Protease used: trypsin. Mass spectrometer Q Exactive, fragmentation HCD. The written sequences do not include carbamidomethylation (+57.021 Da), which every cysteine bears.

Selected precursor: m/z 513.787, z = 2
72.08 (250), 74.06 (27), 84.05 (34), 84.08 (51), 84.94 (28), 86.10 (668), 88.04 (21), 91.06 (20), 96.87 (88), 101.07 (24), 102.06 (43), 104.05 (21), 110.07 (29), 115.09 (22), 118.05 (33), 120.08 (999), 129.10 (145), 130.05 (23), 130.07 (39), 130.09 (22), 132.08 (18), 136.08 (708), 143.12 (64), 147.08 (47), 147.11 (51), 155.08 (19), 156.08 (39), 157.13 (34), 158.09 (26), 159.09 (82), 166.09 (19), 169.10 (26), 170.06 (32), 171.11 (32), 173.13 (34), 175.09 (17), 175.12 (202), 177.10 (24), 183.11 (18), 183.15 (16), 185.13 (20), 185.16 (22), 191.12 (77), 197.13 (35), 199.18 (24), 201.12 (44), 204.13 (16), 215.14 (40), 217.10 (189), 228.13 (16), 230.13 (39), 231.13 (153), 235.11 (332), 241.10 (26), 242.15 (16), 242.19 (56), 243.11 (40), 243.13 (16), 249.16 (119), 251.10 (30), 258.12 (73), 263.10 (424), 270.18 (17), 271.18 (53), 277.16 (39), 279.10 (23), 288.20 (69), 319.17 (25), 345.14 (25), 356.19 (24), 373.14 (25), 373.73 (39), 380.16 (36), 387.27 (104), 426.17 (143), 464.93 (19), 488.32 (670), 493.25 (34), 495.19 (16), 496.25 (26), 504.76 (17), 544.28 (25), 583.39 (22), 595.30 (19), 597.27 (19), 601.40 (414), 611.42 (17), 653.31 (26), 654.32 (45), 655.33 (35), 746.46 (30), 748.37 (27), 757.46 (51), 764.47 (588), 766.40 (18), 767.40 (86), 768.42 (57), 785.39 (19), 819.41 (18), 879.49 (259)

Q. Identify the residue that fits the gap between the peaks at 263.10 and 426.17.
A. With a residue mass of 163.06, tyrosine (Y) matches the gap of 163.07.

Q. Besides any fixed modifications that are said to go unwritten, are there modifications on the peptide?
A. No, nothing to report.

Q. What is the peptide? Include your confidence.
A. {"FDYLTVLR": "confident"}

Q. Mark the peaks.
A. 175.12 = y1 +R; 288.20 = y2 +L; 387.27 = y3 +V; 488.32 = y4 +T; 601.40 = y5 +L; 764.47 = y6 +Y; 879.49 = y7 +D; 263.10 = b2 +FD; 426.17 = b3 +Y; 158.09 = y1-NH3; 271.18 = y2-NH3; 583.39 = y5-H2O; 746.46 = y6-H2O; 373.73 = y6-H2O^2; 235.11 = a2; 173.13 = internal TV-CO; 183.11 = internal TV-H2O; 197.13 = internal LT-H2O; 201.12 = internal TV; 215.14 = internal LT; 249.16 = internal YL-CO; 251.10 = internal DY-CO; 277.16 = internal YL; 279.10 = internal DY; 72.08 = imm(V); 74.06 = imm(T); 86.10 = imm(L/I); 88.04 = imm(D); 120.08 = imm(F); 136.08 = imm(Y)

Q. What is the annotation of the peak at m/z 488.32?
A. m/z 488.32, ion y4, the last 4 residues (TVLR), charge 1+.